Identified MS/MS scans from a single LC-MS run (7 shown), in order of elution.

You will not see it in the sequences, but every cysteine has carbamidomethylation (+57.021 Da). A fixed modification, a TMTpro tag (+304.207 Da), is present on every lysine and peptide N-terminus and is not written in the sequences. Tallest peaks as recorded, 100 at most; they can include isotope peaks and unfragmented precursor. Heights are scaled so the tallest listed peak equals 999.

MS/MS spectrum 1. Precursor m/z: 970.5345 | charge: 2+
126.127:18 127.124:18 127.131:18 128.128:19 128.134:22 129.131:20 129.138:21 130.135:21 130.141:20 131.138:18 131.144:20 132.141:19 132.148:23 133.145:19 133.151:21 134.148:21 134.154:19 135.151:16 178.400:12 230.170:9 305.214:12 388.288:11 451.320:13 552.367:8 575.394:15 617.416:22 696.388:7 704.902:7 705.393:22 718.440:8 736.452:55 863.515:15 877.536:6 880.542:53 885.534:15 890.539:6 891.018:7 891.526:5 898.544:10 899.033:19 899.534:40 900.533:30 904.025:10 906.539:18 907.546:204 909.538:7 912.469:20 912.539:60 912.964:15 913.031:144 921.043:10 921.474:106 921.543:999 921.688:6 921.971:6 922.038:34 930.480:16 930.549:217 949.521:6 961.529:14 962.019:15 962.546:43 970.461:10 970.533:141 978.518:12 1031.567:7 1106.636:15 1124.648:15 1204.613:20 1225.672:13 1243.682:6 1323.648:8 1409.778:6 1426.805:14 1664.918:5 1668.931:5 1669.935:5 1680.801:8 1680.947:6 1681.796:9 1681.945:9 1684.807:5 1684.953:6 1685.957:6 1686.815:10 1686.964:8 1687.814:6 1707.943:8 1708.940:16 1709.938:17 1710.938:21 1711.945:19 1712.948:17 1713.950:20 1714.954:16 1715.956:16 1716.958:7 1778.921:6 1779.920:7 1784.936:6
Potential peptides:
1. RRPPS(ph)PEPSTK, probability 90%
Precursor mass error: +0.4 ppm; Neutral mass: 1939.054 Da
Ions assigned: y(1) 451.320 | y(2) 552.367 | y(4) 736.452 | y(6) 962.546 | y(9) 1323.648 | b(2) 617.416 | b(5) 978.518 | b(7) 1204.613 | y(4)-H2O 718.440 | y(7)-H3PO4 1031.567 | y(9)-H3PO4 1225.672 | b(5)-H3PO4 880.542 | b(7)-H3PO4 1106.636 | b(10)-H3PO4²⁺ 696.388 | parent-H3PO4²⁺ 921.543 | parent-H2O²⁺ 961.529 | parent²⁺ 970.533 | intact tag 305.214 | reporter 126.127 | reporter 127.124 | reporter 127.131 | reporter 128.128 | reporter 128.134 | reporter 129.131 | reporter 129.138 | reporter 130.135 | reporter 130.141 | reporter 131.138 | reporter 131.144 | reporter 132.141 | reporter 132.148 | reporter 133.145 | reporter 133.151 | reporter 134.148 | reporter 134.154 | reporter 135.151 | parent-H3PO4²⁺ M+1 922.038

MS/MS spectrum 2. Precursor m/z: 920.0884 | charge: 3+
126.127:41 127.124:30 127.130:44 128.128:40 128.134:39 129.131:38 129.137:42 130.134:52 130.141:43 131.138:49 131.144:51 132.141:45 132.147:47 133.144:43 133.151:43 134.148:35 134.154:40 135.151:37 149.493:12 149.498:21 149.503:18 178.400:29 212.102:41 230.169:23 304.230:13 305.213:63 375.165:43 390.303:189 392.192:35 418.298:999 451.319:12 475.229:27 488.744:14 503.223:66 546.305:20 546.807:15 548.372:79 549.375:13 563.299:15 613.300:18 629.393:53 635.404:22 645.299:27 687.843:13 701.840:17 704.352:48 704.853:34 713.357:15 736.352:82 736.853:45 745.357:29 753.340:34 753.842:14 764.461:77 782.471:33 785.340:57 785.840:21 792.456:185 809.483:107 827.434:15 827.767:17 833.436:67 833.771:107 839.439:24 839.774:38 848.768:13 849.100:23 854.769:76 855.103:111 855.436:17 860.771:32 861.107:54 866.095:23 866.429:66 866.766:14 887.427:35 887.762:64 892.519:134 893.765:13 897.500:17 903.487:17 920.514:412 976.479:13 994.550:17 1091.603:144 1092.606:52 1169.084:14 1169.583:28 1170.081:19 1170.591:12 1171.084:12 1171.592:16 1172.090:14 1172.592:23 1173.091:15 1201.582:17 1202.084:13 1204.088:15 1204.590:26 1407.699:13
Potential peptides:
1. EECPRPM(ox)S(ph)IS(ph)PPDFSPK, probability 99%
Precursor mass error: -0.3 ppm; Neutral mass: 2757.243 Da
Ions assigned: y(1) 451.319 | y(2) 548.372 | y(3) 635.404 | y(4) 782.471 | y(5) 897.500 | y(6) 994.550 | y(7) 1091.603 | y(7)²⁺ 546.305 | b(2) 563.299 | b(5) 976.479 | b(5)²⁺ 488.744 | y(4)-H2O 764.461 | b(8)-H3PO4²⁺ 645.299 | b(9)-H3PO4²⁺ 701.840 | b(10)-H3PO4²⁺ 785.340 | parent-H3PO4³⁺ 887.427 | intact tag 305.213 | reporter 126.127 | reporter 127.124 | reporter 127.130 | reporter 128.128 | reporter 128.134 | reporter 129.131 | reporter 129.137 | reporter 130.134 | reporter 130.141 | reporter 131.138 | reporter 131.144 | reporter 132.141 | reporter 132.147 | reporter 133.144 | reporter 133.151 | reporter 134.148 | reporter 134.154 | reporter 135.151 | y(7)²⁺ M+1 546.807 | y(2) M+1 549.375 | b(10)-H3PO4²⁺ M+1 785.840 | parent-H3PO4³⁺ M+1 887.762 | y(7) M+1 1092.606

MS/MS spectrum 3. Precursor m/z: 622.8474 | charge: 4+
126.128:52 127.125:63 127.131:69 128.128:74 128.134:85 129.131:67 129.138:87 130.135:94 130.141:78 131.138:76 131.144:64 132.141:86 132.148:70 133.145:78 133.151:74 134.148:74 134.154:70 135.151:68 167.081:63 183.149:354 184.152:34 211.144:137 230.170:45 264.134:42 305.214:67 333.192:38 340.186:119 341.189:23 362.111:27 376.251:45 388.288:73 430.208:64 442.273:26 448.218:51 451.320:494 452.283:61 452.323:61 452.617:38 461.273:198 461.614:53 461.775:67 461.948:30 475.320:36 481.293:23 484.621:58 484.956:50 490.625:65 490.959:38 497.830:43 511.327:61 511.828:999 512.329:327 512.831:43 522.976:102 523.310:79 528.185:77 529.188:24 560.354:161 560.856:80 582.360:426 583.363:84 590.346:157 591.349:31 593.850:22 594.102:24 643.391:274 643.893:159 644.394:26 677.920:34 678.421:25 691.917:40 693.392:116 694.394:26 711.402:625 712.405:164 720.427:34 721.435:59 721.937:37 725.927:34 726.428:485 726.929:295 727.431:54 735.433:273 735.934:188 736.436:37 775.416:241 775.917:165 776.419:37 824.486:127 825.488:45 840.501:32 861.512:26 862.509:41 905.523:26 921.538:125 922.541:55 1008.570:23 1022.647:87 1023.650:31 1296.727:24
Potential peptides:
1. AVDKPPS(ph)PSPIEMK, probability 98%
Precursor mass error: -1.0 ppm; Neutral mass: 2487.360 Da
Ions assigned: y(1) 451.320 | y(2) 582.360 | y(3) 711.402 | y(4) 824.486 | y(5) 921.538 | y(5)²⁺ 461.273 | y(6) 1008.570 | b(1) 376.251 | b(2) 475.320 | b(3) 590.346 | b(4) 1022.647 | b(4)²⁺ 511.828 | b(5)²⁺ 560.354 | y(3)-H2O 693.392 | b(7)-H3PO4²⁺ 643.391 | b(8)-H3PO4²⁺ 691.917 | b(9)-H3PO4²⁺ 735.433 | b(9)-H2O²⁺ 775.416 | b(11)-H3PO4²⁺ 840.501 | internal PI-CO 183.149 | internal PI 211.144 | internal PIE 340.186 | internal PPS(ph) 362.111 | intact tag 305.214 | reporter 126.128 | reporter 127.125 | reporter 127.131 | reporter 128.128 | reporter 128.134 | reporter 129.131 | reporter 129.138 | reporter 130.135 | reporter 130.141 | reporter 131.138 | reporter 131.144 | reporter 132.141 | reporter 132.148 | reporter 133.145 | reporter 133.151 | reporter 134.148 | reporter 134.154 | reporter 135.151 | internal PI-CO M+1 184.152 | internal PIE M+1 341.189 | y(1) M+1 452.323 | y(5)²⁺ M+1 461.775 | b(4)²⁺ M+1 512.329 | b(4)²⁺ M+2 512.831 | b(5)²⁺ M+1 560.856 | y(2) M+1 583.363 | b(3) M+1 591.349 | b(7)-H3PO4²⁺ M+1 643.893 | b(7)-H3PO4²⁺ M+2 644.394 | y(3)-H2O M+1 694.394 | y(3) M+1 712.405 | b(9)-H3PO4²⁺ M+1 735.934 | b(9)-H3PO4²⁺ M+2 736.436 | b(9)-H2O²⁺ M+1 775.917 | b(9)-H2O²⁺ M+2 776.419 | y(4) M+1 825.488 | y(5) M+1 922.541 | b(4) M+1 1023.650

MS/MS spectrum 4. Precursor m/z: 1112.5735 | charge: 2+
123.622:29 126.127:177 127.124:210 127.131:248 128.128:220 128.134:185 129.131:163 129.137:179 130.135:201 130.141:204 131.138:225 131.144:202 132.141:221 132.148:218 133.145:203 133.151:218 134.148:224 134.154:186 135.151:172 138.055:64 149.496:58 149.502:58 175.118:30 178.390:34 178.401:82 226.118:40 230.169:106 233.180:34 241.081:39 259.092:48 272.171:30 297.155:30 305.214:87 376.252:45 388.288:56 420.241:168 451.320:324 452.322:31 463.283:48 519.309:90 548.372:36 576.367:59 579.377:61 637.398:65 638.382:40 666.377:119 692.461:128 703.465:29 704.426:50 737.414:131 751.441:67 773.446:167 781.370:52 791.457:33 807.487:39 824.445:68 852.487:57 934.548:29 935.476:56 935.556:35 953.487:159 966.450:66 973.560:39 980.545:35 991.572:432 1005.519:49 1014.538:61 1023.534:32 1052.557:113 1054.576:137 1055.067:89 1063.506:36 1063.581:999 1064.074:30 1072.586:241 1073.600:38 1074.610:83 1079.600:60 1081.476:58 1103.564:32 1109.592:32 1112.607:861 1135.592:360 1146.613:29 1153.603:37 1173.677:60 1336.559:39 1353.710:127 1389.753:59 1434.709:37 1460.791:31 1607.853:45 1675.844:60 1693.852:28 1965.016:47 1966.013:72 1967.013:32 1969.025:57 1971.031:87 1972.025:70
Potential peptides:
1. DVFASEVT(ph)PSDLQK, probability 98%
Precursor mass error: +0.1 ppm; Neutral mass: 2223.132 Da
Ions assigned: y(1) 451.320 | y(2) 579.377 | y(3) 692.461 | y(4) 807.487 | y(6) 991.572 | b(1) 420.241 | b(2) 519.309 | b(3) 666.377 | b(4) 737.414 | b(5) 824.445 | b(6) 953.487 | b(7) 1052.557 | y(6)-H2O 973.560 | y(7)-H3PO4 1074.610 | y(8)-H3PO4 1173.677 | y(10)-H3PO4 1389.753 | y(11)-H3PO4 1460.791 | y(12)-H3PO4 1607.853 | b(6)-H2O 935.476 | b(8)-H3PO4 1135.592 | b(11)-H3PO4 1434.709 | b(13)-H3PO4 1675.844 | a(3) 638.382 | parent-H3PO4²⁺ 1063.581 | parent-H2O²⁺ 1103.564 | intact tag 305.214 | reporter 126.127 | reporter 127.124 | reporter 127.131 | reporter 128.128 | reporter 128.134 | reporter 129.131 | reporter 129.137 | reporter 130.135 | reporter 130.141 | reporter 131.138 | reporter 131.144 | reporter 132.141 | reporter 132.148 | reporter 133.145 | reporter 133.151 | reporter 134.148 | reporter 134.154 | reporter 135.151 | y(1) M+1 452.322 | parent-H3PO4²⁺ M+1 1064.074

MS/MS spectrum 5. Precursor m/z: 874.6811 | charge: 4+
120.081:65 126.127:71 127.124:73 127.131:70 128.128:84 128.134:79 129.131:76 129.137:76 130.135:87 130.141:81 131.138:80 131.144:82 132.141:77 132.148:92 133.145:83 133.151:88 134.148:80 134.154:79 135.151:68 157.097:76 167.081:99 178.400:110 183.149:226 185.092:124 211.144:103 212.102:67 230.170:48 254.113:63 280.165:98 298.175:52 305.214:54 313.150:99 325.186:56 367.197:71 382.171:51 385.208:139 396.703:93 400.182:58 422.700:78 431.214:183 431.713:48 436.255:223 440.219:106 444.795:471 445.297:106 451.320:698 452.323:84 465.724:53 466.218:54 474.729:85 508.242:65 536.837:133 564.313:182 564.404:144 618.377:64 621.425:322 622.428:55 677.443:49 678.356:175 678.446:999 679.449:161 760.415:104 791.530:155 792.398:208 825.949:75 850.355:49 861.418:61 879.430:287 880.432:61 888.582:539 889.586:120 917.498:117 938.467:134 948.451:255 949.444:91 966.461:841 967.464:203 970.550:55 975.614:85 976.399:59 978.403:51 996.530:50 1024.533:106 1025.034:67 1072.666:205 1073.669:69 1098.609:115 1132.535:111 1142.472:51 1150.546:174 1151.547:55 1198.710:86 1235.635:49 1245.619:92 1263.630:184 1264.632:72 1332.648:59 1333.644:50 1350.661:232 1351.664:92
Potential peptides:
1. MQNNSSPSISPNTSFTSDGS(ph)PSPLGGIK, probability 90%
2. MQNNSSPSISPNTSFTS(ph)DGSPSPLGGIK, probability 5%
Same sequence; the site is what is uncertain.
Precursor mass error: +1.9 ppm; Neutral mass: 3494.695 Da
Ions assigned under the best match: y(1) 451.320 | y(2) 564.404 | y(3) 621.425 | y(4) 678.446 | y(5) 791.530 | y(6) 888.582 | y(6)²⁺ 444.795 | y(7) 975.614 | y(8) 1072.666 | y(8)²⁺ 536.837 | b(1) 436.255 | b(2) 564.313 | b(3) 678.356 | b(4) 792.398 | b(5) 879.430 | b(6) 966.461 | b(8) 1150.546 | b(9) 1263.630 | b(10) 1350.661 | y(10)-H3PO4 1198.710 | y(18)-H3PO4²⁺ 1024.533 | b(5)-H2O 861.418 | b(6)-H2O 948.451 | b(8)-H2O 1132.535 | b(9)-H2O 1245.619 | b(10)-H2O 1332.648 | a(6) 938.467 | a(9) 1235.635 | internal SP-CO 157.097 | internal SP-H2O 167.081 | internal PL-CO 183.149 | internal SP 185.092 | internal PL 211.144 | internal PN 212.102 | internal PSI-H2O 280.165 | internal PSI 298.175 | internal PNT 313.150 | internal PLGG 325.186 | internal SPSI 385.208 | internal SPNT 400.182 | Imm-F 120.081 | intact tag 305.214 | reporter 126.127 | reporter 127.124 | reporter 127.131 | reporter 128.128 | reporter 128.134 | reporter 129.131 | reporter 129.137 | reporter 130.135 | reporter 130.141 | reporter 131.138 | reporter 131.144 | reporter 132.141 | reporter 132.148 | reporter 133.145 | reporter 133.151 | reporter 134.148 | reporter 134.154 | reporter 135.151 | y(6)²⁺ M+1 445.297 | y(1) M+1 452.323 | y(3) M+1 622.428 | y(4) M+1 679.449 | b(5) M+1 880.432 | y(6) M+1 889.586 | b(6) M+1 967.464 | y(18)-H3PO4²⁺ M+1 1025.034 | y(8) M+1 1073.669 | b(8) M+1 1151.547 | b(9) M+1 1264.632 | b(10)-H2O M+1 1333.644 | b(10) M+1 1351.664

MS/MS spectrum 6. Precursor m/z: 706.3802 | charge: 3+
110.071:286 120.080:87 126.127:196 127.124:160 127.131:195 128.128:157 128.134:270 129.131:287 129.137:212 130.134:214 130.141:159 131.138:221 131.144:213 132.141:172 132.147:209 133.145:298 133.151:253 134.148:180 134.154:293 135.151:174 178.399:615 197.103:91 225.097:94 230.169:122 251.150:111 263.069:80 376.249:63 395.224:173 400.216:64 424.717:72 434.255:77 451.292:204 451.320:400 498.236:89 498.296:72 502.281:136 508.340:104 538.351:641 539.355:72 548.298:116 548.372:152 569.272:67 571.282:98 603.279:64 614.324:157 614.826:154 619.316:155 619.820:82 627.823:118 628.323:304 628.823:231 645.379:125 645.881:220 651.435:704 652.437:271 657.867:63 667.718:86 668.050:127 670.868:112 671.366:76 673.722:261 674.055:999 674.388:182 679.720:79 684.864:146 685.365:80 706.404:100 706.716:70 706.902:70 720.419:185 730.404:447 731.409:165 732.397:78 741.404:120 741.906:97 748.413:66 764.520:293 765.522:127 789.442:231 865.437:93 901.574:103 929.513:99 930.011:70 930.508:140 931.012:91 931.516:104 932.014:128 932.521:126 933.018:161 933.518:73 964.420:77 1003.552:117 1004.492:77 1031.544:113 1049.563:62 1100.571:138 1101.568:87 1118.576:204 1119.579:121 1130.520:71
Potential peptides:
1. ENLS(ph)PGFSHLLSK, probability 99%
Precursor mass error: -1.3 ppm; Neutral mass: 2116.119 Da
Ions assigned: y(1) 451.320 | y(2) 538.351 | y(3) 651.435 | y(4) 764.520 | y(5) 901.574 | y(5)²⁺ 451.292 | y(9)²⁺ 645.379 | b(1) 434.255 | b(2) 548.298 | b(4)-H3PO4 730.404 | b(7)-H3PO4 1031.544 | b(8)-H3PO4 1118.576 | b(9)-H3PO4²⁺ 628.323 | b(10)-H3PO4²⁺ 684.864 | b(11)-H3PO4²⁺ 741.404 | parent-H3PO4³⁺ 673.722 | Imm-H 110.071 | Imm-F 120.080 | reporter 126.127 | reporter 127.124 | reporter 127.131 | reporter 128.128 | reporter 128.134 | reporter 129.131 | reporter 129.137 | reporter 130.134 | reporter 130.141 | reporter 131.138 | reporter 131.144 | reporter 132.141 | reporter 132.147 | reporter 133.145 | reporter 133.151 | reporter 134.148 | reporter 134.154 | reporter 135.151 | y(2) M+1 539.355 | b(9)-H3PO4²⁺ M+1 628.823 | y(3) M+1 652.437 | b(10)-H3PO4²⁺ M+1 685.365 | b(4)-H3PO4 M+1 731.409 | b(11)-H3PO4²⁺ M+1 741.906 | y(4) M+1 765.522 | b(8)-H3PO4 M+1 1119.579

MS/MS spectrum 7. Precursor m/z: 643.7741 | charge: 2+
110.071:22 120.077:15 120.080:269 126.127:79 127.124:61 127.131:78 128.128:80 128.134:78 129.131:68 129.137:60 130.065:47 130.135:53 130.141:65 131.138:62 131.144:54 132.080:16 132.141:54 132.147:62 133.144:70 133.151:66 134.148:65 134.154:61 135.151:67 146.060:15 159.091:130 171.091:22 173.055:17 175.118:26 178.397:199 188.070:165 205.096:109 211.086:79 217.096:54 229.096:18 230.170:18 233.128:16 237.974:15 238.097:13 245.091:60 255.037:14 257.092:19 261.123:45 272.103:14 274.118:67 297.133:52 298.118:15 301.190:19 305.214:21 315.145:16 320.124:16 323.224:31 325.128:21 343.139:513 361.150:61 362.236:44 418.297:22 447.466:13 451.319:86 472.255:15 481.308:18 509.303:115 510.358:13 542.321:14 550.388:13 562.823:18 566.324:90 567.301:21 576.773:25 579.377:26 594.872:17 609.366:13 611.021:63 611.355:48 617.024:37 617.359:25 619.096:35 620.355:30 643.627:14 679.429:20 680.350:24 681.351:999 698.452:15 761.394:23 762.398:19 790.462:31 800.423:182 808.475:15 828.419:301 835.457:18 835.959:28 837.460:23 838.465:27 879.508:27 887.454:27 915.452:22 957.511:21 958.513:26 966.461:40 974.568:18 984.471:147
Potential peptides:
1. GFGDFSS(ph)W, probability 98%
Precursor mass error: -0.4 ppm; Neutral mass: 1285.534 Da
Ions assigned: y(1) 205.096 | b(1) 362.236 | b(2) 509.303 | b(3) 566.324 | b(4) 681.351 | b(5) 828.419 | b(6) 915.452 | y(2)-H3PO4 274.118 | y(3)-H3PO4 361.150 | b(7)-H3PO4 984.471 | a(2) 481.308 | a(5) 800.423 | a(6) 887.454 | internal GD 173.055 | internal SS(ph) 255.037 | internal FGD 320.124 | Imm-F 120.080 | Imm-W 159.091 | intact tag 305.214 | reporter 126.127 | reporter 127.124 | reporter 127.131 | reporter 128.128 | reporter 128.134 | reporter 129.131 | reporter 129.137 | reporter 130.135 | reporter 130.141 | reporter 131.138 | reporter 131.144 | reporter 132.141 | reporter 132.147 | reporter 133.144 | reporter 133.151 | reporter 134.148 | reporter 134.154 | reporter 135.151

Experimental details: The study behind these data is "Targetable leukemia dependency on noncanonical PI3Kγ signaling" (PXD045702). Source organism: Homo sapiens. The study examines the dependency of acute leukemia cells on noncanonical PI3Kγ signaling, including PAK1 as a substrate, and the effects of the PI3Kγ inhibitor eganelisib. These runs are two injections of one TMTpro-18plex multiplexed phosphopeptide-enriched sample, so the conditions are mixed within each run. Sample details: extract: phosphopeptide enrichment (Fe-NTA). Enzyme used for proteolysis: trypsin. The mass spectrometer used was Orbitrap Fusion Lumos, with HCD as the fragmentation method.